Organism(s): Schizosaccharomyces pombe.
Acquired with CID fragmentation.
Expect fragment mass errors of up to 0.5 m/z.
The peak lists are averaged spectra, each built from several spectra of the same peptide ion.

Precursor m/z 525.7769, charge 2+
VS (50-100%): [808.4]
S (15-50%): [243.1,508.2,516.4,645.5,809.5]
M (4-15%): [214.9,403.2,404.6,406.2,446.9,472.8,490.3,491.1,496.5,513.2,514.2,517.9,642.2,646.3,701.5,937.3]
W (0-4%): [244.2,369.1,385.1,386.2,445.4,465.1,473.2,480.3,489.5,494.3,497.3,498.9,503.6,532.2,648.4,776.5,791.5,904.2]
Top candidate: IEYLEQQK
Certainty: 99%
Other contenders: none found
Mods: none
Molecular formula: C47H75N11O16
Share of listed intensity explained: 57%
Cleavages seen: 5 of 7
Protein match: Heat shock protein 104 (hsp104, O94641)
Location: 517-524
Species: Schizosaccharomyces pombe
What each peak is: b2 (243.1), y3 (403.2), b3 (406.2), precursor-H2O++ (516.4), y4 (532.2), y5 (645.5), b5 (648.4), b6 (776.5), y6 (808.4), y6 isotope (809.5)